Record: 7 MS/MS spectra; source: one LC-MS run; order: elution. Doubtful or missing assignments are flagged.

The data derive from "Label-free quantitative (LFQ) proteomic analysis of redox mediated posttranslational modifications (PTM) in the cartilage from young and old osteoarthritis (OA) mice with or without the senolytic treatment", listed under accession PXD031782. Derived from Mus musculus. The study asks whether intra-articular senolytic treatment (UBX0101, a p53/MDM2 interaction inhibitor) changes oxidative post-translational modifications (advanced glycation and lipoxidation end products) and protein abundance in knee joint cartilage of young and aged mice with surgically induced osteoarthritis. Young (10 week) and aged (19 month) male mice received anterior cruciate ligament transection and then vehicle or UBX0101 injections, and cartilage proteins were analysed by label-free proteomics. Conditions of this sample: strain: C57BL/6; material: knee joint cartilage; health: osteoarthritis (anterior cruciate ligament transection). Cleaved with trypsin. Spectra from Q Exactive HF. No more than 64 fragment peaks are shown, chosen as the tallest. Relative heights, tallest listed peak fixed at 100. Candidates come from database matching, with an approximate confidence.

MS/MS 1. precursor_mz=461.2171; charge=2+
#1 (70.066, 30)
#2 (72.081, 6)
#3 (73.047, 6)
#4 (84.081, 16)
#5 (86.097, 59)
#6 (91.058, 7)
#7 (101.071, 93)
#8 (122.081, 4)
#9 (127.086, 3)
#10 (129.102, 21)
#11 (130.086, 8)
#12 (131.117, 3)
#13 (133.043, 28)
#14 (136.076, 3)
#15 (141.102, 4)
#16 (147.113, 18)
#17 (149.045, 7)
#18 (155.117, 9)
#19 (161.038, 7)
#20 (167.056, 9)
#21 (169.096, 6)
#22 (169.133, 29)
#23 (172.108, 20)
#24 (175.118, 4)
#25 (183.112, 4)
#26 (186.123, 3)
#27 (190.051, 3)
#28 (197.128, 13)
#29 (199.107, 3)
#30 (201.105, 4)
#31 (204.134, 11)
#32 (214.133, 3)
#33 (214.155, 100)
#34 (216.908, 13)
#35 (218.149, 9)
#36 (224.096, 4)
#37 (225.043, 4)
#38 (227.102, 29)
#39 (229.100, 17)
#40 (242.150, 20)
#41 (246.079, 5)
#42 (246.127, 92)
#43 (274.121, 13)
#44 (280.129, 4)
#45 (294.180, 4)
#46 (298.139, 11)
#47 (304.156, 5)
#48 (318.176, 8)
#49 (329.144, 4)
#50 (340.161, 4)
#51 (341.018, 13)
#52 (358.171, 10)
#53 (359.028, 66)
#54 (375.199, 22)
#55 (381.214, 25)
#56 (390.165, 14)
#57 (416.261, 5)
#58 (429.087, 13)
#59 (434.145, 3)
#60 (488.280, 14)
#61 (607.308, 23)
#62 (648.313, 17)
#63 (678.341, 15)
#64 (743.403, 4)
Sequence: C(cam)LC(cam)LGNGK, highly likely, 95%
Annotation:
#1 (70.066, 30) = ?
#2 (72.081, 6) = ?
#3 (73.047, 6) = ?
#4 (84.081, 16) = imm. K-NH3
#5 (86.097, 59) = imm. L/I
#6 (91.058, 7) = ?
#7 (101.071, 93) = ?
#8 (122.081, 4) = ?
#9 (127.086, 3) = ?
#10 (129.102, 21) = y1-H2O
#11 (130.086, 8) = y1-NH3
#12 (131.117, 3) = ?
#13 (133.043, 28) = a1
#14 (136.076, 3) = ?
#15 (141.102, 4) = ?
#16 (147.113, 18) = y1
#17 (149.045, 7) = ?
#18 (155.117, 9) = ?
#19 (161.038, 7) = ?
#20 (167.056, 9) = ?
#21 (169.096, 6) = ?
#22 (169.133, 29) = ?
#23 (172.108, 20) = ?
#24 (175.118, 4) = ?
#25 (183.112, 4) = ?
#26 (186.123, 3) = y2-H2O
#27 (190.051, 3) = ?
#28 (197.128, 13) = ?
#29 (199.107, 3) = ?
#30 (201.105, 4) = ?
#31 (204.134, 11) = y2
#32 (214.133, 3) = ?
#33 (214.155, 100) = ?
#34 (216.908, 13) = ?
#35 (218.149, 9) = ?
#36 (224.096, 4) = ?
#37 (225.043, 4) = ?
#38 (227.102, 29) = ?
#39 (229.100, 17) = ?
#40 (242.150, 20) = ?
#41 (246.079, 5) = ?
#42 (246.127, 92) = a2
#43 (274.121, 13) = b2
#44 (280.129, 4) = ?
#45 (294.180, 4) = ?
#46 (298.139, 11) = ?
#47 (304.156, 5) = ?
#48 (318.176, 8) = y3
#49 (329.144, 4) = ?
#50 (340.161, 4) = ?
#51 (341.018, 13) = ?
#52 (358.171, 10) = y4-NH3
#53 (359.028, 66) = ?
#54 (375.199, 22) = y4
#55 (381.214, 25) = ?
#56 (390.165, 14) = ?
#57 (416.261, 5) = ?
#58 (429.087, 13) = ?
#59 (434.145, 3) = b3
#60 (488.280, 14) = y5
#61 (607.308, 23) = ?
#62 (648.313, 17) = y6
#63 (678.341, 15) = ?
#64 (743.403, 4) = ?

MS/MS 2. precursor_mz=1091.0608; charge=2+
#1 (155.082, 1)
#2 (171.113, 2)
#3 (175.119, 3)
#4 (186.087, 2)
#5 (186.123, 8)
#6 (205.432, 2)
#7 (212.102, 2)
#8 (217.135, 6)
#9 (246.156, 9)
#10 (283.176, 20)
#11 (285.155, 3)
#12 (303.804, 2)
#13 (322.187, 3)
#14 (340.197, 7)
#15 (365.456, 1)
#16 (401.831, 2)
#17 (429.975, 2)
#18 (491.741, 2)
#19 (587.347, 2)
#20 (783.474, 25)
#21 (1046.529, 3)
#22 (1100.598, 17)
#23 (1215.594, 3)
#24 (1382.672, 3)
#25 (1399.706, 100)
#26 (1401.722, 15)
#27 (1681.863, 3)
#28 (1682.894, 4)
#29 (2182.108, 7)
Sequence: AVNASGPGKPSDTSEPVLVEAR, highly likely, 90%
Annotation:
#1 (155.082, 1) = int(GP)
#2 (171.113, 2) = b2
#3 (175.119, 3) = y1
#4 (186.087, 2) = int(NA)
#5 (186.123, 8) = int(GK)
#6 (205.432, 2) = ?
#7 (212.102, 2) = int(GPG)
#8 (217.135, 6) = ?
#9 (246.156, 9) = y2
#10 (283.176, 20) = int(PGK)
#11 (285.155, 3) = b3
#12 (303.804, 2) = ?
#13 (322.187, 3) = ?
#14 (340.197, 7) = int(GPGK)
#15 (365.456, 1) = ?
#16 (401.831, 2) = ?
#17 (429.975, 2) = ?
#18 (491.741, 2) = ?
#19 (587.347, 2) = y5
#20 (783.474, 25) = y7
#21 (1046.529, 3) = y21-H2O++
#22 (1100.598, 17) = y10
#23 (1215.594, 3) = ?
#24 (1382.672, 3) = y13-NH3
#25 (1399.706, 100) = y13
#26 (1401.722, 15) = ?
#27 (1681.863, 3) = y16
#28 (1682.894, 4) = ?
#29 (2182.108, 7) = ?

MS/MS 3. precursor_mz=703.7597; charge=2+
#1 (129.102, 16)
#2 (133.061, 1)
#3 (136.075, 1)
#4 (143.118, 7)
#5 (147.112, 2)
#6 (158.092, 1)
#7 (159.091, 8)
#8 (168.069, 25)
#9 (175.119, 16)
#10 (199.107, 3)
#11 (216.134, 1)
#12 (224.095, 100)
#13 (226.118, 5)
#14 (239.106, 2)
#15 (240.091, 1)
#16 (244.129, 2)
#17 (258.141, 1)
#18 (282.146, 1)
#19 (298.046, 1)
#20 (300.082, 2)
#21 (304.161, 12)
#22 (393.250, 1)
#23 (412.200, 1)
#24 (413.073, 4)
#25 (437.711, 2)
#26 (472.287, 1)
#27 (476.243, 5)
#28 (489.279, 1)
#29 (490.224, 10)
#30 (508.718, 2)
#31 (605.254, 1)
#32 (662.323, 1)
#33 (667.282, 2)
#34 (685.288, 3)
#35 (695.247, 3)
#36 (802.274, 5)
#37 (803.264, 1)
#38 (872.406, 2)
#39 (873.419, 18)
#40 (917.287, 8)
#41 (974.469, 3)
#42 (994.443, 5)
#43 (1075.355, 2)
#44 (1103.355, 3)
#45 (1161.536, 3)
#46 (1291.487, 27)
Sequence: DC(cam)DFLEDGEER plus a sodium ion in place of a proton (+21.982 Da), site not determined, highly likely, 90%
Annotation:
#1 (129.102, 16) = ?
#2 (133.061, 1) = ?
#3 (136.075, 1) = ?
#4 (143.118, 7) = ?
#5 (147.112, 2) = ?
#6 (158.092, 1) = y1-NH3
#7 (159.091, 8) = ?
#8 (168.069, 25) = ?
#9 (175.119, 16) = y1
#10 (199.107, 3) = ?
#11 (216.134, 1) = ?
#12 (224.095, 100) = ?
#13 (226.118, 5) = ?
#14 (239.106, 2) = ?
#15 (240.091, 1) = ?
#16 (244.129, 2) = ?
#17 (258.141, 1) = ?
#18 (282.146, 1) = ?
#19 (298.046, 1) = ?
#20 (300.082, 2) = ?
#21 (304.161, 12) = y2
#22 (393.250, 1) = ?
#23 (412.200, 1) = ?
#24 (413.073, 4) = b3
#25 (437.711, 2) = ?
#26 (472.287, 1) = ?
#27 (476.243, 5) = ?
#28 (489.279, 1) = ?
#29 (490.224, 10) = y4
#30 (508.718, 2) = ?
#31 (605.254, 1) = y5
#32 (662.323, 1) = ?
#33 (667.282, 2) = ?
#34 (685.288, 3) = ?
#35 (695.247, 3) = precursor-NH3++
#36 (802.274, 5) = b6
#37 (803.264, 1) = ?
#38 (872.406, 2) = ?
#39 (873.419, 18) = ?
#40 (917.287, 8) = b7
#41 (974.469, 3) = ?
#42 (994.443, 5) = y8
#43 (1075.355, 2) = ?
#44 (1103.355, 3) = b9
#45 (1161.536, 3) = ?
#46 (1291.487, 27) = y10

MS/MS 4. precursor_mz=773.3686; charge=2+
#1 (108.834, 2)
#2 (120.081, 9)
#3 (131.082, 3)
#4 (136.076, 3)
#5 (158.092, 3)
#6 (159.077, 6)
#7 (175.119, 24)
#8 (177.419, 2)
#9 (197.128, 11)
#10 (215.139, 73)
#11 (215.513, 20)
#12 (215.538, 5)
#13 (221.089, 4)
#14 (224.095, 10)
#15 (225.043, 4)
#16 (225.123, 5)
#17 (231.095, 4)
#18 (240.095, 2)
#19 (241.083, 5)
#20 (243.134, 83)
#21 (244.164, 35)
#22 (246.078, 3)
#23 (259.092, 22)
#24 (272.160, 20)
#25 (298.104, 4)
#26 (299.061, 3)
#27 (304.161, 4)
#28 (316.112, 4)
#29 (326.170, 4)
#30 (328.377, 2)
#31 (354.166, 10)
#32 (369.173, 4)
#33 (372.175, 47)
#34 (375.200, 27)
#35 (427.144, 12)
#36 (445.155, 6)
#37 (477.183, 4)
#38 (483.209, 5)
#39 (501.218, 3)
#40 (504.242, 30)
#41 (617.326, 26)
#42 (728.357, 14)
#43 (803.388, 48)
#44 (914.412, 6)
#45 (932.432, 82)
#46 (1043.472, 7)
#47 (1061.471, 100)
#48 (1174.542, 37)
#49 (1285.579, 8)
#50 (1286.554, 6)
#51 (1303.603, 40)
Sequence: IEELEEE(cam)IEAER, less likely, 35%; else IEELEEE(cam)LEAER, less likely, 35%
Annotation for the leading candidate:
#1 (108.834, 2) = ?
#2 (120.081, 9) = ?
#3 (131.082, 3) = ?
#4 (136.076, 3) = ?
#5 (158.092, 3) = y1-NH3
#6 (159.077, 6) = ?
#7 (175.119, 24) = y1
#8 (177.419, 2) = ?
#9 (197.128, 11) = ?
#10 (215.139, 73) = a2
#11 (215.513, 20) = ?
#12 (215.538, 5) = ?
#13 (221.089, 4) = ?
#14 (224.095, 10) = ?
#15 (225.043, 4) = ?
#16 (225.123, 5) = b2-H2O
#17 (231.095, 4) = int(EE-CO)
#18 (240.095, 2) = ?
#19 (241.083, 5) = int(EE-H2O)
#20 (243.134, 83) = b2
#21 (244.164, 35) = ?
#22 (246.078, 3) = ?
#23 (259.092, 22) = int(EE)
#24 (272.160, 20) = ?
#25 (298.104, 4) = int(EE(cam)-H2O)
#26 (299.061, 3) = ?
#27 (304.161, 4) = y2
#28 (316.112, 4) = int(EE(cam))
#29 (326.170, 4) = ?
#30 (328.377, 2) = ?
#31 (354.166, 10) = b3-H2O
#32 (369.173, 4) = ?
#33 (372.175, 47) = b3
#34 (375.200, 27) = y3
#35 (427.144, 12) = int(EEE(cam)-H2O)
#36 (445.155, 6) = int(EEE(cam))
#37 (477.183, 4) = ?
#38 (483.209, 5) = ?
#39 (501.218, 3) = int(EELE)
#40 (504.242, 30) = y4
#41 (617.326, 26) = y5
#42 (728.357, 14) = ?
#43 (803.388, 48) = y6
#44 (914.412, 6) = y7-H2O
#45 (932.432, 82) = y7
#46 (1043.472, 7) = y8-H2O
#47 (1061.471, 100) = y8
#48 (1174.542, 37) = ?
#49 (1285.579, 8) = y10-H2O
#50 (1286.554, 6) = ?
#51 (1303.603, 40) = y10

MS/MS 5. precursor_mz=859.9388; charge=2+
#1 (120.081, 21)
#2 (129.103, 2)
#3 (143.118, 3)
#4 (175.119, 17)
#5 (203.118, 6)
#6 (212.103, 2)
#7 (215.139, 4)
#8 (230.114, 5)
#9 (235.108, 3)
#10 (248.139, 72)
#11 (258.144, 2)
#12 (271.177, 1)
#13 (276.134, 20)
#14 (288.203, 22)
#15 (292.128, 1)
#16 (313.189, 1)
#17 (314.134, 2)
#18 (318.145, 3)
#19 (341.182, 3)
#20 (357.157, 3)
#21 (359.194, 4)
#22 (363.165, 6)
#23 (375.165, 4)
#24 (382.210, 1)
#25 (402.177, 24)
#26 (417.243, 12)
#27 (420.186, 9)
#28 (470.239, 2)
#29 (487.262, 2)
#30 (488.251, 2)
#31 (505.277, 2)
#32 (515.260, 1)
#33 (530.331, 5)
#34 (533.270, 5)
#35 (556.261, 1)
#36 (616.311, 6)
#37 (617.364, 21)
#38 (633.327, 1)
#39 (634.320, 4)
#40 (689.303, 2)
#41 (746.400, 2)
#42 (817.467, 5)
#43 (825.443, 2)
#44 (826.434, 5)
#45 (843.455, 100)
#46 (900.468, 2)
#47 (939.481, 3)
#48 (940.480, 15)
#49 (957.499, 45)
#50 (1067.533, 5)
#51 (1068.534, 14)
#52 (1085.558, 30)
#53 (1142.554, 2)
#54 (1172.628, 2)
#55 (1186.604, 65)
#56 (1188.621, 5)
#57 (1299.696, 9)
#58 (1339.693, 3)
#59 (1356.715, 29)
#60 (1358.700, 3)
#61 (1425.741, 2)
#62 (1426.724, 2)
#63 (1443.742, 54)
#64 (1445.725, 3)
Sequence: (cam)-AFSGLTQNPESIELR, more likely than not, 65%
Annotation:
#1 (120.081, 21) = imm. F
#2 (129.103, 2) = ?
#3 (143.118, 3) = ?
#4 (175.119, 17) = y1
#5 (203.118, 6) = ?
#6 (212.103, 2) = int(NP)
#7 (215.139, 4) = int(LT)
#8 (230.114, 5) = int(TQ)
#9 (235.108, 3) = int(FS)
#10 (248.139, 72) = a2
#11 (258.144, 2) = int(SGL)
#12 (271.177, 1) = y2-NH3
#13 (276.134, 20) = b2
#14 (288.203, 22) = y2
#15 (292.128, 1) = int(FSG)
#16 (313.189, 1) = ?
#17 (314.134, 2) = int(PES)
#18 (318.145, 3) = ?
#19 (341.182, 3) = ?
#20 (357.157, 3) = ?
#21 (359.194, 4) = int(SGLT)
#22 (363.165, 6) = b3
#23 (375.165, 4) = ?
#24 (382.210, 1) = ?
#25 (402.177, 24) = b4-H2O
#26 (417.243, 12) = y3
#27 (420.186, 9) = b4
#28 (470.239, 2) = ?
#29 (487.262, 2) = ?
#30 (488.251, 2) = ?
#31 (505.277, 2) = a5
#32 (515.260, 1) = b5-H2O
#33 (530.331, 5) = y4
#34 (533.270, 5) = b5
#35 (556.261, 1) = int(PESIE)
#36 (616.311, 6) = b6-H2O
#37 (617.364, 21) = y5
#38 (633.327, 1) = ?
#39 (634.320, 4) = b6
#40 (689.303, 2) = ?
#41 (746.400, 2) = y6
#42 (817.467, 5) = ?
#43 (825.443, 2) = y7-H2O
#44 (826.434, 5) = y7-NH3
#45 (843.455, 100) = y7
#46 (900.468, 2) = ?
#47 (939.481, 3) = y8-H2O
#48 (940.480, 15) = y8-NH3
#49 (957.499, 45) = y8
#50 (1067.533, 5) = y9-H2O
#51 (1068.534, 14) = y9-NH3
#52 (1085.558, 30) = y9
#53 (1142.554, 2) = ?
#54 (1172.628, 2) = ?
#55 (1186.604, 65) = y10
#56 (1188.621, 5) = ?
#57 (1299.696, 9) = y11
#58 (1339.693, 3) = y12-NH3
#59 (1356.715, 29) = y12
#60 (1358.700, 3) = ?
#61 (1425.741, 2) = y13-H2O
#62 (1426.724, 2) = y13-NH3
#63 (1443.742, 54) = y13
#64 (1445.725, 3) = ?

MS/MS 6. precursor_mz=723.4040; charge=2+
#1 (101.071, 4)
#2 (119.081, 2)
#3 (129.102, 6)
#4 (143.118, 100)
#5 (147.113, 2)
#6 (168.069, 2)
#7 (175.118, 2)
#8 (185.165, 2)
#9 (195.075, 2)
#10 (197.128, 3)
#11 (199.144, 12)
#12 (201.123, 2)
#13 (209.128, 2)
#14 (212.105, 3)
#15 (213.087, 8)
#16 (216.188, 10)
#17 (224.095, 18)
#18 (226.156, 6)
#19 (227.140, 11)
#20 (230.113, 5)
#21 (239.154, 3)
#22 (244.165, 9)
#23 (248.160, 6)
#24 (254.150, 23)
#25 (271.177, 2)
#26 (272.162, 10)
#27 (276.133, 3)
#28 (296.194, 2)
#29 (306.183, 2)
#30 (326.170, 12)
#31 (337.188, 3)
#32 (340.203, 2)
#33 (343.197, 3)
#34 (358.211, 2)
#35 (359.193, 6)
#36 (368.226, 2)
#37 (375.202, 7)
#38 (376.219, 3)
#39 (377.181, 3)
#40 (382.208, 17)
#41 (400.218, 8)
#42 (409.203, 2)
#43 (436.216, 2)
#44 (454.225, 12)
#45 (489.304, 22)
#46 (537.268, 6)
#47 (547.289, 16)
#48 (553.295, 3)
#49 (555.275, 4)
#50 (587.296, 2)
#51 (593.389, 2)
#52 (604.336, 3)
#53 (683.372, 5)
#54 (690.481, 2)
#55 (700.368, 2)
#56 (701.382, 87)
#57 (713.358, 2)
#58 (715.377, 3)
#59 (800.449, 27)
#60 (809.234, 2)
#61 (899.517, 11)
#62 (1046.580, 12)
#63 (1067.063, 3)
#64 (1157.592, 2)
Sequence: (cam)-ITQFVVPDLQTK, more likely than not, 75%
Annotation:
#1 (101.071, 4) = imm. Q
#2 (119.081, 2) = ?
#3 (129.102, 6) = y1-H2O
#4 (143.118, 100) = a1
#5 (147.113, 2) = y1
#6 (168.069, 2) = ?
#7 (175.118, 2) = ?
#8 (185.165, 2) = ?
#9 (195.075, 2) = ?
#10 (197.128, 3) = int(VP)
#11 (199.144, 12) = int(VV)
#12 (201.123, 2) = ?
#13 (209.128, 2) = ?
#14 (212.105, 3) = int(TQ-H2O)
#15 (213.087, 8) = int(PD)
#16 (216.188, 10) = ?
#17 (224.095, 18) = ?
#18 (226.156, 6) = ?
#19 (227.140, 11) = ?
#20 (230.113, 5) = int(TQ)
#21 (239.154, 3) = ?
#22 (244.165, 9) = a2
#23 (248.160, 6) = y2
#24 (254.150, 23) = b2-H2O
#25 (271.177, 2) = ?
#26 (272.162, 10) = b2
#27 (276.133, 3) = int(QF)
#28 (296.194, 2) = int(VVP)
#29 (306.183, 2) = ?
#30 (326.170, 12) = int(PDL)
#31 (337.188, 3) = ?
#32 (340.203, 2) = ?
#33 (343.197, 3) = int(LQT)
#34 (358.211, 2) = y3-H2O
#35 (359.193, 6) = y3-NH3
#36 (368.226, 2) = ?
#37 (375.202, 7) = int(QFV)
#38 (376.219, 3) = y3
#39 (377.181, 3) = int(TQF)
#40 (382.208, 17) = b3-H2O
#41 (400.218, 8) = b3
#42 (409.203, 2) = ?
#43 (436.216, 2) = ?
#44 (454.225, 12) = ?
#45 (489.304, 22) = y4
#46 (537.268, 6) = ?
#47 (547.289, 16) = b4
#48 (553.295, 3) = ?
#49 (555.275, 4) = int(PDLQT)
#50 (587.296, 2) = y5-NH3
#51 (593.389, 2) = ?
#52 (604.336, 3) = y5
#53 (683.372, 5) = y6-H2O
#54 (690.481, 2) = ?
#55 (700.368, 2) = ?
#56 (701.382, 87) = y6
#57 (713.358, 2) = ?
#58 (715.377, 3) = ?
#59 (800.449, 27) = y7
#60 (809.234, 2) = ?
#61 (899.517, 11) = y8
#62 (1046.580, 12) = y9
#63 (1067.063, 3) = ?
#64 (1157.592, 2) = ?

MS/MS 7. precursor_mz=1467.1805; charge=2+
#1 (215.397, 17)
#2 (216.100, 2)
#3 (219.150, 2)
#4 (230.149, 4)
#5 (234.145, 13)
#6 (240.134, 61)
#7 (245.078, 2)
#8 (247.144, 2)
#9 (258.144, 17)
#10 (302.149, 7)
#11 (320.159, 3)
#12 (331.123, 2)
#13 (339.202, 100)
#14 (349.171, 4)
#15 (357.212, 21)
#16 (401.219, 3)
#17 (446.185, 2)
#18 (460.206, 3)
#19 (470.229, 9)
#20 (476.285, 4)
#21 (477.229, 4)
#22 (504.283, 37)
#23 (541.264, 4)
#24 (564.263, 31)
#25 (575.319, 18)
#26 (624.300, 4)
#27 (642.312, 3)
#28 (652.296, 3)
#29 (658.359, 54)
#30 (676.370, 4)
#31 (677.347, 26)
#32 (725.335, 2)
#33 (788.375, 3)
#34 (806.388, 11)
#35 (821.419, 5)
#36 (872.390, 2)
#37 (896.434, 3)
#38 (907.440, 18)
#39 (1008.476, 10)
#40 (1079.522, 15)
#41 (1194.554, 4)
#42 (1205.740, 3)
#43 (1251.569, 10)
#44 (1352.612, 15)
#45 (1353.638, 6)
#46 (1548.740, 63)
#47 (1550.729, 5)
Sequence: (cam)-ISVFATYSSGEGEPVTGDATTELSQDSK, more likely than not, 75%
Annotation:
#1 (215.397, 17) = ?
#2 (216.100, 2) = int(SQ)
#3 (219.150, 2) = int(VF-CO)
#4 (230.149, 4) = a2
#5 (234.145, 13) = y2
#6 (240.134, 61) = b2-H2O
#7 (245.078, 2) = ?
#8 (247.144, 2) = int(VF)
#9 (258.144, 17) = b2
#10 (302.149, 7) = int(FAT-H2O)
#11 (320.159, 3) = int(FAT)
#12 (331.123, 2) = int(SQD)
#13 (339.202, 100) = b3-H2O
#14 (349.171, 4) = y3
#15 (357.212, 21) = b3
#16 (401.219, 3) = ?
#17 (446.185, 2) = ?
#18 (460.206, 3) = y4-NH3
#19 (470.229, 9) = ?
#20 (476.285, 4) = a4
#21 (477.229, 4) = y4
#22 (504.283, 37) = b4
#23 (541.264, 4) = int(PVTGDA)
#24 (564.263, 31) = y5
#25 (575.319, 18) = b5
#26 (624.300, 4) = ?
#27 (642.312, 3) = ?
#28 (652.296, 3) = ?
#29 (658.359, 54) = b6-H2O
#30 (676.370, 4) = b6
#31 (677.347, 26) = y6
#32 (725.335, 2) = ?
#33 (788.375, 3) = y7-H2O
#34 (806.388, 11) = y7
#35 (821.419, 5) = b7-H2O
#36 (872.390, 2) = ?
#37 (896.434, 3) = ?
#38 (907.440, 18) = y8
#39 (1008.476, 10) = y9
#40 (1079.522, 15) = y10
#41 (1194.554, 4) = y11
#42 (1205.740, 3) = ?
#43 (1251.569, 10) = y12
#44 (1352.612, 15) = y13
#45 (1353.638, 6) = ?
#46 (1548.740, 63) = y15
#47 (1550.729, 5) = ?